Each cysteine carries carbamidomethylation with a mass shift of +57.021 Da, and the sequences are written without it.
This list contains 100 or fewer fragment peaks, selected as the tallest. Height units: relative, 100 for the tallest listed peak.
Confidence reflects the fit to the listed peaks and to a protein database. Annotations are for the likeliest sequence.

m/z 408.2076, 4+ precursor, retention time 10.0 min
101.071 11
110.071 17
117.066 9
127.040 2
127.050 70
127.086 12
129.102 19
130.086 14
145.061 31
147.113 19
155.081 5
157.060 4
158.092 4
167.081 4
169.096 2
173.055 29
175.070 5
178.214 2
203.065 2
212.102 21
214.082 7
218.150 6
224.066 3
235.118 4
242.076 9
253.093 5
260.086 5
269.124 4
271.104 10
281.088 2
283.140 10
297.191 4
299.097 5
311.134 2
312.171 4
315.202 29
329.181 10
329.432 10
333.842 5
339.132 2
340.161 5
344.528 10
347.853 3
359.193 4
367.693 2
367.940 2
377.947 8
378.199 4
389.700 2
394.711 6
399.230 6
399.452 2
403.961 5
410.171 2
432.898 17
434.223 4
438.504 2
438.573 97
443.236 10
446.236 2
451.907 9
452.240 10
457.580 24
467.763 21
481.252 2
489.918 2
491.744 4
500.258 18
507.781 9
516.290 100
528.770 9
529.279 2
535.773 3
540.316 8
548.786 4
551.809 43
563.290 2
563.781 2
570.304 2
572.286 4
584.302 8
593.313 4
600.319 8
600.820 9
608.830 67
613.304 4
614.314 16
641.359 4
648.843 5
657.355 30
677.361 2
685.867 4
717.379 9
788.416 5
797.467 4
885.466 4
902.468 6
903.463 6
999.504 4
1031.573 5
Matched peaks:
- 147.113: y(1)
- 218.150: y(2)
- 315.202: y(3)
- 540.316: y(5)
- 641.359: y(6)
- 797.467: y(7)
- 399.230: y(7)++
- 467.763: y(8)++
- 1031.573: y(9)
- 516.290: y(9)++
- 344.528: y(9)+++
- 551.809: y(10)++
- 608.830: y(11)++
- 657.355: y(12)++
- 438.573: y(12)+++
- 685.867: y(13)++
- 457.580: y(13)+++
- 173.055: b(2)
- 260.086: b(3)
- 129.102: y(1)-H2O
- 130.086: y(1)-NH3
- 297.191: y(3)-H2O
- 507.781: y(9)-NH3++
- 600.319: y(11)-NH3++
- 648.843: y(12)-NH3++
- 242.076: b(3)-H2O
- 299.097: b(4)-H2O
- 145.061: a(2)
- 127.086: int(GP-CO)
- 155.081: int(GP)
- 169.096: int(AP)
- 175.070: int(DS-CO)
- 203.065: int(DS)
- 212.102: int(PN)
- 235.118: int(PH)
- 269.124: int(GPN)
- 283.140: int(PNA)
- 340.161: int(GPNA)
- 717.379: int(PHRTPQ)
- 101.071: imm. Q
- 110.071: imm. H
- 600.820: y(11)-NH3++ 13C
Ranked matches:
  GDSGPNAPHRTPQPAK | 99%
Elemental formula: C68H108N24O23
Theoretical neutral mass: 1628.8019 Da
Error: -0.4 ppm
Share of listed intensity explained: 67%
Bonds covered: 13 of 15
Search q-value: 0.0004
Precursor neutral mass: 1628.801 Da
Order not shown by the fragments: G1-D2, P12-Q13

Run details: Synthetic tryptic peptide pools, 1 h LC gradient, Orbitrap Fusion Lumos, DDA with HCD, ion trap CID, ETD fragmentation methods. Recorded for this sample: run type: standard; material: synthetic tryptic peptide pool. Fragmentation method: HCD. The peptides are synthetic standards.